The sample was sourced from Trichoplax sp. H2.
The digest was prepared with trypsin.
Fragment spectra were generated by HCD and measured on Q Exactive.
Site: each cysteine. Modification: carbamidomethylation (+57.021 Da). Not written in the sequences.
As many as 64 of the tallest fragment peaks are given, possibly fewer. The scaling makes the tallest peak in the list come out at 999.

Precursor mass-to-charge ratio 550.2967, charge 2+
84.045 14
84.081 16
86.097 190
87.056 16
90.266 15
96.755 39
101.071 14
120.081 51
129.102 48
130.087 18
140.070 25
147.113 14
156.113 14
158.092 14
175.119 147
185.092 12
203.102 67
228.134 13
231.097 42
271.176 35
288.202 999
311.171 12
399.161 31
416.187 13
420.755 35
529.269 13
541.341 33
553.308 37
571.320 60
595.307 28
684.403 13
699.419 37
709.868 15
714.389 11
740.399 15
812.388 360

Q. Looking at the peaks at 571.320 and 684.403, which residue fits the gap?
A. The spacing comes out at 113.083. That corresponds to leucine or isoleucine (L/I), residue mass 113.084.

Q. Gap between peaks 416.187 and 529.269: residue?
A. Gap 113.082: leucine or isoleucine (L/I), residue mass 113.084.

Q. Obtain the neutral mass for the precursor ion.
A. Take the m/z, subtract 1.00728, multiply what remains by 2, and you get 1098.579 Da.

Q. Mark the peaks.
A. 175.12 -> y1; 288.20 -> y2; 571.32 -> y5; 684.40 -> y6; 420.76 -> y7 2+; 416.19 -> b4; 529.27 -> b5; 812.39 -> b8; 158.09 -> y1-NH3; 271.18 -> y2-NH3; 553.31 -> y5-H2O; 399.16 -> b4-NH3; 86.10 -> imm L/I

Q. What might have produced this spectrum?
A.
* SGDRIPADIR | 99%